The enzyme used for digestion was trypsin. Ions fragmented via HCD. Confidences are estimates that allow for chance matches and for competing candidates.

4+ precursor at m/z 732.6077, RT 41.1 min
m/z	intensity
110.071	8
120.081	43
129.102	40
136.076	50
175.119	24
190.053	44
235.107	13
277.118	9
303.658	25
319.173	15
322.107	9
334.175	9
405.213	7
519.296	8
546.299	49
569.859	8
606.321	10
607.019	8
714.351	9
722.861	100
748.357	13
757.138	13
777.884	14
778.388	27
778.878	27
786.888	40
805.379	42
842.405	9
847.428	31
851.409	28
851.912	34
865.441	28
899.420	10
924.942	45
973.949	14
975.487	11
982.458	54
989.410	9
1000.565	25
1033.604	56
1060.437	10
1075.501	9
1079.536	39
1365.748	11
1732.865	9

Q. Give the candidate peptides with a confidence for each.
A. {"KYGGISTASVDFEQPTRDGLGSDNIGSR": 0.99}

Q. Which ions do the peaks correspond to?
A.
120.081: imm(F)
136.076: imm(Y)
175.119: y1
277.118: int(FE)
319.173: y3
519.296: b5
546.299: y5
606.321: b6
714.351: y14-NH3++
722.861: y14++
748.357: y7
777.884: y15-H2O++
786.888: y15++
805.379: y8
842.405: y16-H2O++
847.428: b9-H2O
851.409: y16++
851.912: y16++ 13C
865.441: b9
924.942: y17++
973.949: y18-NH3++
975.487: y10
982.458: y18++
1075.501: y20++
1079.536: b11